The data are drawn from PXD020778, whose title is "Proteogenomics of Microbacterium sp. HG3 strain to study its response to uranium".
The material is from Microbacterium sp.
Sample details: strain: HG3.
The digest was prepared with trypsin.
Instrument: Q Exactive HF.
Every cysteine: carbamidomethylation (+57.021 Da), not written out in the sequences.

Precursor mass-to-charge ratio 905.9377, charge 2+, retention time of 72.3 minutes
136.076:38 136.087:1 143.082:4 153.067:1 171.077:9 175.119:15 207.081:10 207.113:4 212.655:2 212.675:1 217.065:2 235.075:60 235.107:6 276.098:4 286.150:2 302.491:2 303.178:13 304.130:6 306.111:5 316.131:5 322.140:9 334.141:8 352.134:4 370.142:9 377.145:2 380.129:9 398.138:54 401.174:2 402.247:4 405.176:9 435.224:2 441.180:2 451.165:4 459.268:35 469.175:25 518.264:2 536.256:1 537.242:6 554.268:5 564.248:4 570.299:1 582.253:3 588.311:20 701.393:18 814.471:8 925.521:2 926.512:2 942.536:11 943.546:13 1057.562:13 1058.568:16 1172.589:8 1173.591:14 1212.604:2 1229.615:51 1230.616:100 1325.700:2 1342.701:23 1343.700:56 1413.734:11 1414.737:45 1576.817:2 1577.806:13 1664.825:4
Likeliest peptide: M(ox)SYALGDDQLLEGVQR
Assignment confidence: 99%
Alternatives: -
Modified residues: oxidation on M1
Precursor error: +2.3 ppm
Backbone bonds with an ion: 13 of 15
Peak identities:
235.075 → b2
398.138 → b3
1229.615 → y11
136.076 → Imm-Y
459.268 → y4
469.175 → b4
1342.701 → y12
588.311 → y5
701.393 → y6
1058.568 → y9 13C
175.119 → y1
303.178 → y2
1057.562 → y9
942.536 → y8
1413.734 → y13
207.081 → a2
322.140 → int SYA
380.129 → b3-H2O
405.176 → b4-CH4SO
370.142 → a3
171.077 → b2-CH4SO
1172.589 → y10
334.141 → b3-CH4SO
304.130 → int SYA-H2O
235.107 → int YA
451.165 → b4-H2O
207.113 → int YA-CO
402.247 → y3
564.248 → b5-H2O
518.264 → b5-CH4SO
286.150 → y2-NH3
217.065 → b2-H2O
441.180 → a4
435.224 → int SYAL
570.299 → y5-H2O